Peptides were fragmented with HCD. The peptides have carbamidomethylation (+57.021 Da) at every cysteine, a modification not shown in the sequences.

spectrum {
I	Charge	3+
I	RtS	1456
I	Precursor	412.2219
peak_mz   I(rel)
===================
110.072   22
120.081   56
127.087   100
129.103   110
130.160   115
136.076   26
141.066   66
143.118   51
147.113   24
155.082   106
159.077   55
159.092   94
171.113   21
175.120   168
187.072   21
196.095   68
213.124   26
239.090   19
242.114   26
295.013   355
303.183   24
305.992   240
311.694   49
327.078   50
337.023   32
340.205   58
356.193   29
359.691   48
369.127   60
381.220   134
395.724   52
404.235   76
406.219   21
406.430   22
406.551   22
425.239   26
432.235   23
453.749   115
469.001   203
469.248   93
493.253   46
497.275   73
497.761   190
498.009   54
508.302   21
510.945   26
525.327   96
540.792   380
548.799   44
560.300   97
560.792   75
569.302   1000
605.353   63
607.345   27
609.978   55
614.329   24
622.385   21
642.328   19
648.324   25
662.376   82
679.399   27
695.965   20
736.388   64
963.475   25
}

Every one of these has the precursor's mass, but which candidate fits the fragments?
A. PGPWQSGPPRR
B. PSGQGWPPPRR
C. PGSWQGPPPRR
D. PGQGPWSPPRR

Choice C (PGSWQGPPPRR). Totals of matched b and y ions: 5 for A, 7 for B, 12 for C and 5 for D.

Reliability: 0.99
Ion assignments: {"a2": 127.087, "b2": 155.082, "imm. W": 159.092, "y1": 175.120, "b3": 242.114, "y5-NH3²⁺": 303.183, "y5²⁺": 311.694, "y6²⁺": 340.205, "y7-NH3²⁺": 395.724, "y7²⁺": 404.235, "prec-H2O³⁺": 406.219, "prec-H2O³⁺ iso1": 406.551, "y8²⁺": 497.275, "y4-NH3": 508.302, "y4": 525.327, "y9²⁺": 540.792, "y10-H2O²⁺": 560.300, "y10-NH3²⁺": 560.792, "y10²⁺": 569.302, "y5-NH3": 605.353, "y5": 622.385, "y6-NH3": 662.376, "y6": 679.399}